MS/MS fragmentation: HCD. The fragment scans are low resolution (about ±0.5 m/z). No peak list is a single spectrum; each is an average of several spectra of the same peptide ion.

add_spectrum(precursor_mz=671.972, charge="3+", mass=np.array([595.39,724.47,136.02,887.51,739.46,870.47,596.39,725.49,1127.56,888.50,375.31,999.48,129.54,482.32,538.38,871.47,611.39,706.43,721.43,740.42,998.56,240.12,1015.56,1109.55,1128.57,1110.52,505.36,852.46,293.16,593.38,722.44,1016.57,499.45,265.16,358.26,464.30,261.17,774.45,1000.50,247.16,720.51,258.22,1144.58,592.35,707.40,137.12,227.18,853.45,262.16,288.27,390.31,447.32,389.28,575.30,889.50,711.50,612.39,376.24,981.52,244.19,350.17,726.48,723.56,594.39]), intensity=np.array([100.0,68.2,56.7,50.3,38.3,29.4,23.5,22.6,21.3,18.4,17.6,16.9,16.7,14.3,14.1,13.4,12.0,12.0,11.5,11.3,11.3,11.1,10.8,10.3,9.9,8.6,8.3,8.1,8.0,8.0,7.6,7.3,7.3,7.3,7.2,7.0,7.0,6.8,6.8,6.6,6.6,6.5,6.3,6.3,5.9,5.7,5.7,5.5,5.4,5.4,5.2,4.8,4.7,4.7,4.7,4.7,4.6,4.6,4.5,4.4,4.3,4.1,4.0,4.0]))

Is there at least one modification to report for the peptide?
No, none.

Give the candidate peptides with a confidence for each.
KFNDSFMEQYEGYSRL [high]

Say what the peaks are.
y5 at 595.39, y6 at 724.47, imm(Y) at 136.02, y7 at 887.51, b6 at 739.46, y5 isotope at 596.39, y6 isotope at 725.49, b9 at 1127.56, y7 isotope at 888.50, y3 at 375.31, b8 at 999.48, y4 at 538.38, y6-18 at 706.43, b6-18 at 721.43, b6 isotope at 740.42, y8-17 at 998.56, y8 at 1015.56, b9-18 at 1109.55, b9 isotope at 1128.57, b9-18 isotope at 1110.52, b4 at 505.36, b7-18 at 852.46, y8 isotope at 1016.57, y8-18(2+) at 499.45, y3-17 at 358.26, b8 isotope at 1000.50, b2-18 at 258.22, y9 at 1144.58, b5 at 592.35, y2 at 288.27, b3 at 390.31, b5-17 at 575.30, y3 isotope at 376.24, b8-18 at 981.52

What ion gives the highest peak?
The identity of the m/z 595.39 peak is y5: the last 5 residues (GYSRL), charge 1+.